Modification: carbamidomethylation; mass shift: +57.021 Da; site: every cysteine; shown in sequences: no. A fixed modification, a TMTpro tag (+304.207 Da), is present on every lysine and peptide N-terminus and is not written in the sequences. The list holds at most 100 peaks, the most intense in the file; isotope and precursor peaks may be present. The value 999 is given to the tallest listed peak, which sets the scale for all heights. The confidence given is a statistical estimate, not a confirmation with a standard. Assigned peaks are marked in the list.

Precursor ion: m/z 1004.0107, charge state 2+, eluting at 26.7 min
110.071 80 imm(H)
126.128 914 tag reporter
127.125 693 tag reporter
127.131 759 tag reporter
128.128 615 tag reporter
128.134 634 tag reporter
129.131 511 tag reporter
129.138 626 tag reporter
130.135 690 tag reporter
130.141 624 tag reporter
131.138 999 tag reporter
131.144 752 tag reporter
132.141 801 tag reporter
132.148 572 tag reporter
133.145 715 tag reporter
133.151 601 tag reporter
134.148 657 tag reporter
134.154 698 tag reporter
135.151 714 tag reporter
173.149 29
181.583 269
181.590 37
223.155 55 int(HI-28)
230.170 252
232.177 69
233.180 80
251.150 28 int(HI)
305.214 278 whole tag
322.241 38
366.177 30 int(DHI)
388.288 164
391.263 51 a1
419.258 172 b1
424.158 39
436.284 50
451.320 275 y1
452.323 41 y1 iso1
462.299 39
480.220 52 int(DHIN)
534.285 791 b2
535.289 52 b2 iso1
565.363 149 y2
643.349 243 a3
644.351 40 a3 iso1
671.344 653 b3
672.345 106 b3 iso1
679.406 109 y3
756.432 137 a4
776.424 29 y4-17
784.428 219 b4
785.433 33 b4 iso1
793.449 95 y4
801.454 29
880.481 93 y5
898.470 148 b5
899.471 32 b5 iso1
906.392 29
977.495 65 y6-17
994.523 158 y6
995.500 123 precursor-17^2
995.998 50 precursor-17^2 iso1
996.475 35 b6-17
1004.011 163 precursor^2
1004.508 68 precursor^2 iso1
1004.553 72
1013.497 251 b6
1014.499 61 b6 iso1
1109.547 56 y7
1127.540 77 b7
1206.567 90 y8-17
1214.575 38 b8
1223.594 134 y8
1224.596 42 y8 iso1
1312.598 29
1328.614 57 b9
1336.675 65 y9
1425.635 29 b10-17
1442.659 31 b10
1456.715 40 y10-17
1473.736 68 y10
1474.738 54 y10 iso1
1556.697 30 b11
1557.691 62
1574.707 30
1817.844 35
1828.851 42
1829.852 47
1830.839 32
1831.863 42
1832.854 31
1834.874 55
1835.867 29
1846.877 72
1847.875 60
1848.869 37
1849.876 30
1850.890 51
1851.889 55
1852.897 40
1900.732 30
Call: NDHINDNSNNNK
P(correct): 0.99
Modifications: only the fixed ones
Monoisotopic mass: 2006.0063 Da
Precursor mass error: +0.3 ppm
Bonds covered: 11 of 11
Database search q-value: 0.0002
Protein: Uncharacterized protein (PF3D7_0319900, O97279)
Taxon: Plasmodium falciparum
Order not fixed by the main ion series: none

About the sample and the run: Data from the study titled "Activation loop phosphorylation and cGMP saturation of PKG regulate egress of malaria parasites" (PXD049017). In terms of species, the sample is from Plasmodium falciparum 3D7. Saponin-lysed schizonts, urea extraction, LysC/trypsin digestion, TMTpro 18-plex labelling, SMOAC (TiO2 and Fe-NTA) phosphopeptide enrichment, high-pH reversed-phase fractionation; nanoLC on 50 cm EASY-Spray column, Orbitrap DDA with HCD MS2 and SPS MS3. Sample conditions: strain: 3D7; material: schizonts; treatment: compound 2 for 2 h then washout for 15 min; extract: phosphopeptides (SMOAC TiO2 and Fe-NTA), high pH reversed-phase fraction; tmt mix: PKG-GFP control, pkg T695A and pkg T695E lines (rapamycin treated), 3 biological x 2 technical replicates; fraction: 4. The protease used was trypsin. Instrument = Orbitrap Eclipse; fragmentation = HCD.